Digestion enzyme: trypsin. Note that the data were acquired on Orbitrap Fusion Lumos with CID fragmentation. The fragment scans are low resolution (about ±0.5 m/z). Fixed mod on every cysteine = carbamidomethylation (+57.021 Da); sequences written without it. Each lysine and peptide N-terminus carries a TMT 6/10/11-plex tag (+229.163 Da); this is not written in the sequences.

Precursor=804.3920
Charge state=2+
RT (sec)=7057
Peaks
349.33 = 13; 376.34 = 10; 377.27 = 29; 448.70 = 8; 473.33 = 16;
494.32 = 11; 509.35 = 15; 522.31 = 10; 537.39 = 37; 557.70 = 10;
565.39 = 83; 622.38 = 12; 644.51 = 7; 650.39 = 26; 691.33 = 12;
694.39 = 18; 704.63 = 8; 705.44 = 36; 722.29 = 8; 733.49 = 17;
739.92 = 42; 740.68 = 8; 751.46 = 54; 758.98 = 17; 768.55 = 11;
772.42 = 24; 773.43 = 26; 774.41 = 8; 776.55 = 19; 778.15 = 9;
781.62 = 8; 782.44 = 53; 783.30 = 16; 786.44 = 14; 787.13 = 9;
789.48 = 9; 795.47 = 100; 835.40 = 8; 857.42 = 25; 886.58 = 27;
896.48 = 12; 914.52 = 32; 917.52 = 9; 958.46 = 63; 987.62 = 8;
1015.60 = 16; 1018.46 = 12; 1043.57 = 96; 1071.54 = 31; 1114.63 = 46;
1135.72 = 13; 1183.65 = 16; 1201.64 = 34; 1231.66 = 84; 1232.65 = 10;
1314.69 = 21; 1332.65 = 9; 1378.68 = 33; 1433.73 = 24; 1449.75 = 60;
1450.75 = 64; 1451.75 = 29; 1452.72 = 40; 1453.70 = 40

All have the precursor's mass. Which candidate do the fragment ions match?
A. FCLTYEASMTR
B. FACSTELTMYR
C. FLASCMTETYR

A fits best.

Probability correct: 0.99
Peak labels: a1 349.33, b1 377.27, y4 494.32, a2 509.35, b2 537.39, y5 565.39, a3 622.38, b3 650.39, y6 694.39, b4-H2O 733.49, b4 751.46, parent-H2O^2 795.47, y7 857.42, b5-H2O 896.48, b5 914.52, y8 958.46, a6 1015.60, b6 1043.57, y9 1071.54, b7 1114.63, b8-H2O 1183.65, b8 1201.64, y10 1231.66, y10 isotope 1232.65, b9-H2O 1314.69, b9 1332.65, b10 1433.73